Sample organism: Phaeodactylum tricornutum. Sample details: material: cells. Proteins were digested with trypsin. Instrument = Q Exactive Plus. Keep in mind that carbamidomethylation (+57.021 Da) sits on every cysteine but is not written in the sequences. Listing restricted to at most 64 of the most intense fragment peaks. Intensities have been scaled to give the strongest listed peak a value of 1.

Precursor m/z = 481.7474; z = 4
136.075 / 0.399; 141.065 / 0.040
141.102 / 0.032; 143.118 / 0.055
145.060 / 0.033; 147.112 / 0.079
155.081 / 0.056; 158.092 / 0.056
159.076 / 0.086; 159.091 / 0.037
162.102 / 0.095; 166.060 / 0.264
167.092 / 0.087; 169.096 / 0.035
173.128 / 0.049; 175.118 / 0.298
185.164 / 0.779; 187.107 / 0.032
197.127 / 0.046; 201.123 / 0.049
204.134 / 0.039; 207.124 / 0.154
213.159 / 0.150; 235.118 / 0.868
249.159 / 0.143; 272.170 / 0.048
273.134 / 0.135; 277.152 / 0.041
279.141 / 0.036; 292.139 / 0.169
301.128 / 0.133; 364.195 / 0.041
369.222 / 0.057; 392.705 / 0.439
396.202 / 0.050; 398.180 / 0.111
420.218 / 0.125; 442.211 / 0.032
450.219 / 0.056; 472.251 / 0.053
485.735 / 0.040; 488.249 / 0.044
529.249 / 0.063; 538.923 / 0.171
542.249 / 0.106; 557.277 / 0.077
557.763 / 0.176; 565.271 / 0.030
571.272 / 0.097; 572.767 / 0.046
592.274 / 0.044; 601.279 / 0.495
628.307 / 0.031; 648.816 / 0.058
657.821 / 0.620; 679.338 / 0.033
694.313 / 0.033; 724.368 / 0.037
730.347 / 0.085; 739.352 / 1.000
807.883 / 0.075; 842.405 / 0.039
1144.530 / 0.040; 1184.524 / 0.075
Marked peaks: 392.705 (y7^2), 450.219 (y8^2 +D), 485.735 (y9^2 +A), 529.249 (y10^2 +S), 557.763 (y11^2 +G), 601.279 (y12^2 +S), 657.821 (y13^2 +I), 739.352 (y14^2 +Y), 807.883 (y15^2 +H), 538.923 (y15^3), 571.272 (y16^3 +P), 213.159 (b2 +LV), 724.368 (b14^2), 1184.524 (y12-17), 592.274 (y12-18^2), 648.816 (y13-18^2), 730.347 (y14-18^2), 185.164 (a2), 141.065 (internal-SA-18), 145.060 (internal-SG), 159.076 (internal-SA), 173.128 (internal-IS-28), 197.127 (internal-VP), 201.123 (internal-IS), 207.124 (internal-PH-28), 235.118 (internal-PH), 249.159 (internal-YI-28), 273.134 (internal-HY-28), 277.152 (internal-YI), 301.128 (internal-HY), 398.180 (internal-PHY), 136.075 (imm(Y))
Likeliest peptide: LVPHYISGSADLHGSTRN - firm
Modified residues: none | Formula: C83H130N26O27 | Calculated mass: 1922.9599 Da | Mass error: +0.3 ppm | Matched intensity: 75% | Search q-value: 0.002 | Termini: one end was not made by the enzyme | Order not shown by the fragments: L1-V2, L12-G14, S15-N18